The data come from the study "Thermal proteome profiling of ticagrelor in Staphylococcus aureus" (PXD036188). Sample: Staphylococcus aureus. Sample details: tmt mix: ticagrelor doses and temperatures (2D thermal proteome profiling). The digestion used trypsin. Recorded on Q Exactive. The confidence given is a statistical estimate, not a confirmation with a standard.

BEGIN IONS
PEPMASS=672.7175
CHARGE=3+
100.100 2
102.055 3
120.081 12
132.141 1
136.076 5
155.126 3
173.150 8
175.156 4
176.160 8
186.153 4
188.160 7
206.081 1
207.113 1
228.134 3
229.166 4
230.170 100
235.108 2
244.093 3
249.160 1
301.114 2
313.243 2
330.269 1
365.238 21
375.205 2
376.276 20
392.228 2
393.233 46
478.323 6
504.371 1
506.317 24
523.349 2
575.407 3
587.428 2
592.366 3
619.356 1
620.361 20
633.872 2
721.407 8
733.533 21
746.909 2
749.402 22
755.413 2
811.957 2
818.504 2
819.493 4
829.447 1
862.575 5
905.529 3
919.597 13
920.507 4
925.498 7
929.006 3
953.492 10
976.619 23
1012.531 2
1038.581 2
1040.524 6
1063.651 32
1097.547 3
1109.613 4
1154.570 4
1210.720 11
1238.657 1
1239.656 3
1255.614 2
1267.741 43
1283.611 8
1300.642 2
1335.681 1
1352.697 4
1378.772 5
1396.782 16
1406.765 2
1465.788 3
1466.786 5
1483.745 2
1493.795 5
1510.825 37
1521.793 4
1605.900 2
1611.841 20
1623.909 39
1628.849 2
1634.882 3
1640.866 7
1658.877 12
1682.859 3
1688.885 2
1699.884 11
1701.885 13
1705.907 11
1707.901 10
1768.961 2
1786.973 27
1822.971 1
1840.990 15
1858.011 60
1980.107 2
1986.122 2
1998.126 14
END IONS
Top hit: (tmt)-YLNEGFSGGEK(tmt)K(tmt)
Match confidence: 99%
Runners-up: -
Modified residues: a TMT 6/10/11-plex tag on the N-terminus, a TMT 6/10/11-plex tag on K11 and a TMT 6/10/11-plex tag on K12
Mass error: +0.5 ppm
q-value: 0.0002
Neutral mass: 2015.131 Da
Residues the ladder does not order: none
Fragment matches:
  102.06 E immonium
  120.08 F immonium
  136.08 Y immonium
  207.11 internal FS-CO
  228.13 internal LN
  230.17 whole tag
  235.11 internal FS
  244.09 internal NE
  301.11 internal NEG
  365.24 a1
  376.28 y1
  393.23 b1
  478.32 a2
  506.32 b2
  592.37 a3
  620.36 b3
  721.41 a4
  733.53 y2
  746.91 y10-H2O^2+
  749.40 b4
  862.58 y3
  919.60 y4
  925.50 a6
  953.49 b6
  976.62 y5
  1012.53 a7
  1040.52 b7
  1063.65 y6
  1097.55 b8
  1154.57 b9
  1210.72 y7
  1255.61 a10
  1267.74 y8
  1283.61 b10
  1378.77 y9-H2O
  1396.78 y9
  1493.80 y10-NH3
  1510.83 y10
  1605.90 y11-H2O
  1623.91 y11
  1640.87 b11